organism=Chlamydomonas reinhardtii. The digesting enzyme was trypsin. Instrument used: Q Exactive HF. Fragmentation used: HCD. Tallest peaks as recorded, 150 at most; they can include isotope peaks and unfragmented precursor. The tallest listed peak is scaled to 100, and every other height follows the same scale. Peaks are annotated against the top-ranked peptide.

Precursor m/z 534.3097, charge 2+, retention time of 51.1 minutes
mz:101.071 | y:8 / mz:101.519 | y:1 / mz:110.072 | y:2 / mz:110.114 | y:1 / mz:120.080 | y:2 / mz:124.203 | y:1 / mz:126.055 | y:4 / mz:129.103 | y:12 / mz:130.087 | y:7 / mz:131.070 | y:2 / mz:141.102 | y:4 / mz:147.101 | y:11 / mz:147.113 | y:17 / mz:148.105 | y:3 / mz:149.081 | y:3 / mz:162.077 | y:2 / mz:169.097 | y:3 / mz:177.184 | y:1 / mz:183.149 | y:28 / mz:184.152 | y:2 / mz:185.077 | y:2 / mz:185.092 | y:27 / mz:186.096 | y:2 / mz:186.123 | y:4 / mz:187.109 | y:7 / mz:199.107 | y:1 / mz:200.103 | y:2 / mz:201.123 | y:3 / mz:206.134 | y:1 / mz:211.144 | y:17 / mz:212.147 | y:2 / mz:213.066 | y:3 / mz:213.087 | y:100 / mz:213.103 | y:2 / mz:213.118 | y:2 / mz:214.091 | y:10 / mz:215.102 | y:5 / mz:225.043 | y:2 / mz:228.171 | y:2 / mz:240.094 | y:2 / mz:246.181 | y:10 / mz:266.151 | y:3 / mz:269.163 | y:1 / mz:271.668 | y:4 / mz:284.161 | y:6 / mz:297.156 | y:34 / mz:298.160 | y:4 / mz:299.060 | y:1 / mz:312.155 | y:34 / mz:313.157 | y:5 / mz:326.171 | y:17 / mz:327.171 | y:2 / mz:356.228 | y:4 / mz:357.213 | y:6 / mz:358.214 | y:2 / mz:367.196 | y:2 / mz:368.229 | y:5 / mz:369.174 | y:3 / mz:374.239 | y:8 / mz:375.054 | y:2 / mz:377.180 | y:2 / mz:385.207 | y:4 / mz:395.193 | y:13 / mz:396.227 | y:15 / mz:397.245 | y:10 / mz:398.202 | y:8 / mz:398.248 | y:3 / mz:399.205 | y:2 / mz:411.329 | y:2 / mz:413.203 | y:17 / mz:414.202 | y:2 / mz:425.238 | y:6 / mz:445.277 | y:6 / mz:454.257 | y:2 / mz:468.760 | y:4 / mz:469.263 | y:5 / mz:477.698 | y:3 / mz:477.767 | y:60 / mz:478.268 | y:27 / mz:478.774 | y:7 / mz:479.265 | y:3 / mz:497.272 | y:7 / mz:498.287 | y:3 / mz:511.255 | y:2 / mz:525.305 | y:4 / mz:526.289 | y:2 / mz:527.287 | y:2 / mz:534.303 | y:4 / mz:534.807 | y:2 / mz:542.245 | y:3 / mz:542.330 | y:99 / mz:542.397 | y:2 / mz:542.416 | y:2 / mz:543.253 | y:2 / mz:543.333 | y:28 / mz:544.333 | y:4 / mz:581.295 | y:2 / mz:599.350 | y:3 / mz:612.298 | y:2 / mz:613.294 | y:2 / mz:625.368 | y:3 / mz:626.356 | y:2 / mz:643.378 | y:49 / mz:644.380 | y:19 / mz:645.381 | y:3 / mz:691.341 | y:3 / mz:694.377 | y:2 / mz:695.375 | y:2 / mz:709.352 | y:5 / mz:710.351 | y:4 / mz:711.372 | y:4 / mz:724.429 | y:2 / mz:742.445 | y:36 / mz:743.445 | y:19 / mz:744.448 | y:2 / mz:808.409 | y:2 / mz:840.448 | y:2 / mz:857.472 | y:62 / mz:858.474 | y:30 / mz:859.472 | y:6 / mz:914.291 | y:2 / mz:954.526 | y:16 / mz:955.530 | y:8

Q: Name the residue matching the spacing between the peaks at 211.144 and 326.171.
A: The gap is 115.027, which matches aspartate (D), residue mass 115.027.

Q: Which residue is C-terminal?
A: K (lysine).

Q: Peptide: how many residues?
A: The peptide is 10 residues long.

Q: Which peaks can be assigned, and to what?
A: 147.113 y1 +K; 246.181 y2 +V; 374.239 y3 +Q; 445.277 y4 +A; 542.330 y5 +P; 271.668 y5^2; 643.378 y6 +T; 742.445 y7 +V; 857.472 y8 +D; 954.526 y9 +P; 477.767 y9^2; 211.144 b2 +LP; 326.171 b3 +D; 425.238 b4 +V; 526.289 b5 +T; 694.377 b7 +PA; 129.103 y1-H2O; 130.087 y1-NH3; 228.171 y2-H2O; 356.228 y3-H2O; 357.213 y3-NH3; 625.368 y6-H2O; 626.356 y6-NH3; 724.429 y7-H2O; 840.448 y8-NH3; 468.760 y9-H2O^2; 183.149 a2; 397.245 a4; 525.305 p-H2O^2; 141.102 internal-PA-CO; 169.097 internal-PA; 185.092 internal-PD-CO; 187.109 internal-DV-CO; 199.107 internal-TP; 200.103 internal-AQ; 201.123 internal-VT; 213.087 internal-PD; 215.102 internal-DV; 297.156 internal-PAQ; 312.155 internal-PDV; 396.227 internal-PAQV; 398.202 internal-TPAQ; 413.203 internal-PDVT; 581.295 internal-PDVTPA; 101.071 immonium Q; 184.152 a2 M+1; 186.096 internal-PD-CO M+1; 212.147 b2 M+1; 214.091 internal-PD M+1; 298.160 internal-PAQ M+1; 313.157 internal-PDV M+1; 327.171 b3 M+1; 358.214 y3-NH3 M+1; 398.248 a4 M+1; 399.205 internal-TPAQ M+1; 414.202 internal-PDVT M+1; 478.268 y9^2 M+1; 478.774 y9^2 M+2; 644.380 y6 M+1; 645.381 y6 M+2; 695.375 b7 M+1; 743.445 y7 M+1; 744.448 y7 M+2; 858.474 y8 M+1; 859.472 y8 M+2; 955.530 y9 M+1

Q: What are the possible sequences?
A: LPDVTPAQVK
Match confidence: confident

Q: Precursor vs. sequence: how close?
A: Calculated m/z 534.3084 implies an error of +2.4 ppm.